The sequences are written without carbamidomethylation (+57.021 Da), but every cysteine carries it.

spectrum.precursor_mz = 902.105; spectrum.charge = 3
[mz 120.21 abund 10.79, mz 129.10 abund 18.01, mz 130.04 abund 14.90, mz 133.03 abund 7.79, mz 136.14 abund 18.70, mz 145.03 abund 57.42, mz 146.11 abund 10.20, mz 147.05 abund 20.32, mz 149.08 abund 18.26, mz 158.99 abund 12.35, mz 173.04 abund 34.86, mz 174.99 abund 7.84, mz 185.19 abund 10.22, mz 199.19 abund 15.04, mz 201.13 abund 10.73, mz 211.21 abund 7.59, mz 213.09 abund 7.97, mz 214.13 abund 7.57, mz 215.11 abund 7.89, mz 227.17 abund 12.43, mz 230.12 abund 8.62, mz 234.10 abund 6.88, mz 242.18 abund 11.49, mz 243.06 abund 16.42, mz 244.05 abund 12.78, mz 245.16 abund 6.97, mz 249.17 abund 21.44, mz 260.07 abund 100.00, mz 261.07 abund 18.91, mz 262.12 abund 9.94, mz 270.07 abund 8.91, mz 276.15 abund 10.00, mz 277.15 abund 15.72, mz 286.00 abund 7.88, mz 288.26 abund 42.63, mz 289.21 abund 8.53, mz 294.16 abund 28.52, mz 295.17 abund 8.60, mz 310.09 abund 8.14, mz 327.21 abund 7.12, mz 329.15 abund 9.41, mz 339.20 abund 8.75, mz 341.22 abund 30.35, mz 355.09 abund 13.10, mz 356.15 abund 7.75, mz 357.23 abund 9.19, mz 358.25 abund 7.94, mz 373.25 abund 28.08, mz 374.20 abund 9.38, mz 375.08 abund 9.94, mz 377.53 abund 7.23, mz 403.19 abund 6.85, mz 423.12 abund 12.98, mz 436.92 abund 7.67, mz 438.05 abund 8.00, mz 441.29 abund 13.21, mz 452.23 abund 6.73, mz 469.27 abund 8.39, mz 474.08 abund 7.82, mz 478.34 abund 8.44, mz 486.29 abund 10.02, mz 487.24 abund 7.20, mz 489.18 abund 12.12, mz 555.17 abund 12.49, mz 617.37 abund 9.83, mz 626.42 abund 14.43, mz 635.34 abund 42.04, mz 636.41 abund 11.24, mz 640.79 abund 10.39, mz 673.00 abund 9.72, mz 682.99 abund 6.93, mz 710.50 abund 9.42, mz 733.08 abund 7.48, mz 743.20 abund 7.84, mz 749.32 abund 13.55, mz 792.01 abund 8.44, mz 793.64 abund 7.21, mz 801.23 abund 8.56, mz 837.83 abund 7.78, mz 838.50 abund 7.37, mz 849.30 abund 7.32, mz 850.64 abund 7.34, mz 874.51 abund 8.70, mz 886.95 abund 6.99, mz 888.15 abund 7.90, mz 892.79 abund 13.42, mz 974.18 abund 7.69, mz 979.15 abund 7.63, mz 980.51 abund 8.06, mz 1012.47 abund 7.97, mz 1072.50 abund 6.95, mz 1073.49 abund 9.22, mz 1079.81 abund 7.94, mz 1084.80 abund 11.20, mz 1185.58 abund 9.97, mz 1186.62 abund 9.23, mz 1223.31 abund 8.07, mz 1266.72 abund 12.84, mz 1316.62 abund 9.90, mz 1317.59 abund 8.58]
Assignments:
120.21 immonium F
129.10 y1-H2O
145.03 a2
147.05 y1
173.04 b2
242.18 b3-H2O
260.07 b3
276.15 y2-H2O
277.15 y2-NH3
294.16 y2
441.29 y3
555.17 y4
626.42 y5
682.99 y12²⁺
749.32 b14²⁺
850.64 y15²⁺
874.51 b17-H2O²⁺
1079.81 y19²⁺
1223.31 y22²⁺
1266.72 y23²⁺
Candidates, best first:
1) TASGDDACNLTSFRPATLTVANFFK 0.98
Mods: only the fixed ones
Chemical formula: C118H182N32O39S
Theoretical neutral mass: 2703.2963 Da
Share of listed intensity explained: 32%
Backbone bonds with an ion: 11 of 24
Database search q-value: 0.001
Neutral mass: 2703.293 Da
Order not fixed by the main ion series: T1-A2, G4-D6, A7-L10, T11-F13, P15-V20

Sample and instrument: Source organism: Rattus norvegicus. Recorded for this sample: material: cortical neuron lysate; time: 7 days in vitro; extract: GST-14-3-3 epsilon pull-down. Proteins were subjected to digestion with trypsin. Instrument of acquisition: Orbitrap Fusion. Fragment m/z values are accurate only to about 0.5.